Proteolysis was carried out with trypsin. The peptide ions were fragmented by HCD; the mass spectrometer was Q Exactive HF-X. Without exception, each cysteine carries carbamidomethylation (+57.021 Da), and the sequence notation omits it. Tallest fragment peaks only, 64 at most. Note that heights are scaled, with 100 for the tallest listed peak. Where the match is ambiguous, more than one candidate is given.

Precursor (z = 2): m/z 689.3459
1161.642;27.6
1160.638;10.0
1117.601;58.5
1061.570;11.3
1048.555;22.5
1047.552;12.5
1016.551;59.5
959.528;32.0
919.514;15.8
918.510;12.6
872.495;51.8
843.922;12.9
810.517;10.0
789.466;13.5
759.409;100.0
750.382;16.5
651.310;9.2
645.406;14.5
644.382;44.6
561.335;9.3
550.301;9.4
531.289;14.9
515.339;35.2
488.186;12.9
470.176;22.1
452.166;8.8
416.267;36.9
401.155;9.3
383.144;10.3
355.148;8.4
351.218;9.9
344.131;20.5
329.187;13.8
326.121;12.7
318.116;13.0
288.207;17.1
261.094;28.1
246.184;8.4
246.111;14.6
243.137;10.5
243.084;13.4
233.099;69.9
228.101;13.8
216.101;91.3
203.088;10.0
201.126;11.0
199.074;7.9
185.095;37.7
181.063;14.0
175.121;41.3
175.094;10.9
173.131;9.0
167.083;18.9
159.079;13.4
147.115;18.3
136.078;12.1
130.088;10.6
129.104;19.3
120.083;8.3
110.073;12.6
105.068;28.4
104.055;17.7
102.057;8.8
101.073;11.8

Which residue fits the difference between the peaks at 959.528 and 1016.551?
Spacing 57.023 -> glycine (G), residue mass 57.021.

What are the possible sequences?
EMTGSLDEVQIR (confident)

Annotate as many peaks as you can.
| m/z | ion |
|---|---|
| 759.409 | y_6 |
| 233.099 | a_2 |
| 1016.551 | y_9 |
| 1117.601 | y_10 |
| 872.495 | y_7 |
| 644.382 | y_5 |
| 175.121 | y_1 |
| 416.267 | y_3 |
| 515.339 | y_4 |
| 959.528 | y_8 |
| 261.094 | b_2 |
| 344.131 | b_3-H2O |
| 104.055 | immonium M |
| 288.207 | y_2 |
| 246.111 | internal-TGS |
| 228.101 | internal-TGS-H2O |
| 159.079 | internal-TG |
| 243.084 | b_2-H2O |
| 488.186 | b_5-H2O |
| 101.073 | immonium Q |
| 201.126 | internal-SL |
| 550.301 | y_10-H2O^2+ |
| 401.155 | b_4-H2O |
| 173.131 | internal-SL-CO |
| 102.057 | a_1 |
Apparently also in the isolation window: MADPTIVEEVM(+15.99)K/2 at m/z 689.84, with y_1 147.115, b_2 203.088, b_3 318.116, y_5 651.310, y_6 750.382, y_9 1061.570